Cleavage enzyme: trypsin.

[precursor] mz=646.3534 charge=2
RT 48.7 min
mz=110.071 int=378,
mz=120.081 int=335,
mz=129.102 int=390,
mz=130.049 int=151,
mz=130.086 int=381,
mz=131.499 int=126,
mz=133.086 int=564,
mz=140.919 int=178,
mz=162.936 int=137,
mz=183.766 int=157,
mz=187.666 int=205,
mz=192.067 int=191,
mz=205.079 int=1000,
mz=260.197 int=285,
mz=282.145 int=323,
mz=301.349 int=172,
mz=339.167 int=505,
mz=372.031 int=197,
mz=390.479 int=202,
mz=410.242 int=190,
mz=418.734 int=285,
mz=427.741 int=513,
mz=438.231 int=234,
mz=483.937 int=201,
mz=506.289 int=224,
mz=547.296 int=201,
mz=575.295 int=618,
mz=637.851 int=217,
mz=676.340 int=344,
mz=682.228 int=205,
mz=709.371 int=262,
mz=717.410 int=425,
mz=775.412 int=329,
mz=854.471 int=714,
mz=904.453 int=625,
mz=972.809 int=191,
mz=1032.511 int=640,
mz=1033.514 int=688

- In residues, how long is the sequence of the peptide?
  It has 12 residues.

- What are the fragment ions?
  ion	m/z
imm(H)	110.071
y1-H2O	129.102
y1-NH3	130.086
y2	260.197
b3	282.145
b4	339.167
a5	410.242
y7-H2O^2	418.734
y7^2	427.741
b5	438.231
a6	547.296
b6	575.295
b7	676.340
y6	717.410
b8	775.412
y7	854.471
b9	904.453
b10	1032.511
b10+i	1033.514

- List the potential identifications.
  #1 [-17.0265]-QVAGVHTVEQIK (confidence 99%)

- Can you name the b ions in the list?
  b3, b4, b5, b6, b7, b8, b9 and b10.